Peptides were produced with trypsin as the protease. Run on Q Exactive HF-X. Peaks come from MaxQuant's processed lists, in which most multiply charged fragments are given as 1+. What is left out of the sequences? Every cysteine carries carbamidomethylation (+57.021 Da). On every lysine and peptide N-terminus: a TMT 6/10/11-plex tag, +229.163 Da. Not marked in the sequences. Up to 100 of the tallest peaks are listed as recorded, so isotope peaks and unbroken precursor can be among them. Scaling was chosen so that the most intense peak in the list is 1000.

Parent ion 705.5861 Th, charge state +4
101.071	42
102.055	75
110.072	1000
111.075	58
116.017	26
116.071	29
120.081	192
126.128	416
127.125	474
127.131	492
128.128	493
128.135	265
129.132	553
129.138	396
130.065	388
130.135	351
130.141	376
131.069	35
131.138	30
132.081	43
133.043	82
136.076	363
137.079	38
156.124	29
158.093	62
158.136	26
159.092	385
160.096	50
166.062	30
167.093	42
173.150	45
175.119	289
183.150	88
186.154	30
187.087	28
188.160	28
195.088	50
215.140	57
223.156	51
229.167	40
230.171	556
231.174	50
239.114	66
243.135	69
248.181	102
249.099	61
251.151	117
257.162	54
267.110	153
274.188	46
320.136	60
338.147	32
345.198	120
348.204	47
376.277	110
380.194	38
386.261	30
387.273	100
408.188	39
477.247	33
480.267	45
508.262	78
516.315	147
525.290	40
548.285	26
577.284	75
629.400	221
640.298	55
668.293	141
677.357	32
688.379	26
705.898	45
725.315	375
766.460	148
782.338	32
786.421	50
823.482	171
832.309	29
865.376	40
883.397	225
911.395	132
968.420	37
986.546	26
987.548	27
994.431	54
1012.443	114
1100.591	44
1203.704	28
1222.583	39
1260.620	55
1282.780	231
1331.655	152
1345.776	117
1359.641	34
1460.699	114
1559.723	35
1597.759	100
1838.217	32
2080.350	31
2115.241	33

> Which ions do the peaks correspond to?
y1 at 175.119; y2 at 274.188; y3 at 387.273; y4 at 516.315; y5 at 629.400; y6 at 766.460; y7 at 823.482; y8 at 986.546; y9 at 1100.591; y10 at 1260.620; y11 at 1331.655; y12 at 1460.699; y13 at 1597.759; b1 at 345.198; b2 at 508.262; b3 at 668.293; b4 at 725.315; b5 at 911.395; b6 at 1012.443; b8 at 1222.583; b9 at 1359.641; b11 at 1559.723; y1-NH3 at 158.093; y2-NH3 at 257.162; b6-H2O at 994.431; a2 at 480.267; a3 at 640.298; a5 at 883.397; int. GH-CO at 167.093; int. GH at 195.088; int. LE-CO at 215.140; int. LH-CO at 223.156; int. HE-CO at 239.114; int. LE at 243.135; int. HE-H2O at 249.099; int. LH at 251.151; int. HE at 267.110; int. HEA-H2O at 320.136; int. HEA at 338.147; int. PLH at 348.204; int. LHE at 380.194; int. PLHE at 477.247; int. PLHEA at 548.285; immonium E at 102.055; immonium H at 110.072; immonium C(cam) at 133.043; immonium Y at 136.076; immonium W at 159.092; cleaved tag at 230.171; reporter at 126.128; reporter at 127.125; reporter at 127.131; reporter at 128.128; reporter at 128.135; reporter at 129.132; reporter at 129.138; reporter at 130.135; reporter at 130.141; reporter at 131.138; immonium H isotope at 111.075; immonium Y isotope at 137.079; immonium W isotope at 160.096; cleaved tag isotope at 231.174; y8 isotope at 987.548

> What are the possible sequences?
DYCGWTPLHEACNYGHLEIVR
Confidence in the match: 99%

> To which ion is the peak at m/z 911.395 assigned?
The annotation at m/z 911.395 is b5, which stands for the first 5 residues (DYCGW), charge 1+.

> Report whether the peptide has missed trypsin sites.
None were missed.

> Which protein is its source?
Tonsoku-like protein (TONSL, Q96HA7), residues 559 to 579.

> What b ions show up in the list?
b1, b2, b3, b4, b5, b6, b8, b9 and b11.